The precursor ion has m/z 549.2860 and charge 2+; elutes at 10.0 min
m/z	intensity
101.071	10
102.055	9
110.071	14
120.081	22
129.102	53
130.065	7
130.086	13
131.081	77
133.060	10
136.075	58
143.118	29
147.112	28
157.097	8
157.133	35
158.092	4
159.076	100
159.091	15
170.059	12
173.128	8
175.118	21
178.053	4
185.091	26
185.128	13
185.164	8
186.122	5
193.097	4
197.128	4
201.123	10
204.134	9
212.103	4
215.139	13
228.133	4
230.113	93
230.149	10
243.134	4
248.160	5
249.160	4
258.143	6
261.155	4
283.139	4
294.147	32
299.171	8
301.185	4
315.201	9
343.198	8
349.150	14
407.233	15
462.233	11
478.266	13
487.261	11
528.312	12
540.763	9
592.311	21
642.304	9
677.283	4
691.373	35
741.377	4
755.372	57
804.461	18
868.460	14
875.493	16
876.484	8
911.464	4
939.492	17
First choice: SAALYNAIM(ox)K - high
Molecular formula: C48H80N12O15S
Error: -1.1 ppm
Explained intensity: 70%
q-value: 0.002
Source protein: Glutamate dehydrogenase, mitochondrial (gluD, Q54KB7)
Position in protein: 480-489
Measured neutral mass: 1096.557 Da
Residues whose order the peaks leave open: S1-A2
Labelled peaks:
| m/z | ion |
|---|---|
| 129.10 | y1-18 |
| 130.09 | y1-17 |
| 131.08 | a2 |
| 136.08 | imm. Y |
| 147.11 | y1 |
| 157.13 | internal AL-28 |
| 159.08 | b2 |
| 185.13 | internal AL |
| 212.10 | b3-18 |
| 230.11 | b3 |
| 230.15 | y2-64 |
| 294.15 | y2 |
| 299.17 | internal NAI |
| 315.20 | a4 |
| 343.20 | b4 |
| 349.15 | internal YNA |
| 407.23 | y3 |
| 462.23 | internal ALYN |
| 478.27 | y4 |
| 528.31 | y5-64 |
| 592.31 | y5 |
| 691.37 | y6-64 |
| 755.37 | y6 |
| 804.46 | y7-64 |
| 868.46 | y7 |
| 875.49 | y8-64 |
| 939.49 | y8 |

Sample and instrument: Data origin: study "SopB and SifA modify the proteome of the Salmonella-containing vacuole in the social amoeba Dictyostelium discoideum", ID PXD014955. Organisms in this study: Dictyostelium discoideum and Salmonella enterica subsp. enterica serovar Typhimurium str. 14028S. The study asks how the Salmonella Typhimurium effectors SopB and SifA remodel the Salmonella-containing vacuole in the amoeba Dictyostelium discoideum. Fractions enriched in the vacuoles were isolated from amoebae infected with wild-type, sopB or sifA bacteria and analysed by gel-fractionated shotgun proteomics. The sample: fraction: gel slice 7. Protein cleavage by trypsin. Mass spectrometer: Q Exactive. Fragmentation method: HCD.